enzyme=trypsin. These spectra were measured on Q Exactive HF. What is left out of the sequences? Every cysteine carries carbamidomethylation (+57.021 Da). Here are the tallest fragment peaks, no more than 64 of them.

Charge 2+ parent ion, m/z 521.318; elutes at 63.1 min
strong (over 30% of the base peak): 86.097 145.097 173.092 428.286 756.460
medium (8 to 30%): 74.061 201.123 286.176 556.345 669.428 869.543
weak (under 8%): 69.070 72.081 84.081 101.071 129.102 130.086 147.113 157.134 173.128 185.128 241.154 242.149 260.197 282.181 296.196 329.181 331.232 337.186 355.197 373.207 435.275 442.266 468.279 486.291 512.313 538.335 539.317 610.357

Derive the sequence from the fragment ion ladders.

A neutral mass of 1040.621 Da follows from the precursor at m/z 521.318 with charge 2+.

y series, reading in from the C-terminus, initial value water plus a proton (19.018):
y1 147.113: +128.095 = K
y2 260.197: +113.084 = L/I
y3 331.232: +71.035 = A
y4 428.286: +97.054 = P
y5 556.345: +128.059 = Q
y6 669.428: +113.083 = L/I
y7 756.460: +87.032 = S
y8 869.543: +113.083 = L/I
From the final y ion to the whole peptide (MH+): 172.09 = a gap that may be A + T (this step gives no order)

b ladder as read from the N-terminus, with a proton (1.007) as the base:
b2 173.092: +172.085 = a gap that may be A + T (this step gives no order)
b3 286.176: +113.084 = L/I
b4 373.207: +87.031 = S
b5 486.291: +113.084 = L/I

These steps get as far as [172.085 Da]LSLQPALK, leaving the gaps open. L = Leu or Ile.

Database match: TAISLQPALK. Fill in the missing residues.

172.085 Da is TA, whose residues add up to 172.085.
The peptide's calculated mass is 1040.623 Da.

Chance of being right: 99%
What each peak is: 74.06 [a1] | 84.08 [immonium K-NH3] | 86.10 [immonium L/I] | 101.07 [immonium Q] | 129.10 [y1-H2O] | 130.09 [y1-NH3] | 145.10 [a2] | 147.11 [y1] | 157.13 [AI-CO internal] | 173.09 [b2] | 173.13 [IS-CO internal] | 185.13 [AI internal] | 201.12 [IS internal] | 242.15 [LQ internal] | 260.20 [y2] | 282.18 [PAL internal] | 286.18 [b3] | 329.18 [SLQ internal] | 331.23 [y3] | 355.20 [b4-H2O] | 373.21 [b4] | 428.29 [y4] | 435.28 [y8^2] | 442.27 [ISLQ internal] | 468.28 [b5-H2O] | 486.29 [b5] | 512.31 [prec-H2O^2] | 539.32 [y5-NH3] | 556.35 [y5] | 669.43 [y6] | 756.46 [y7] | 869.54 [y8]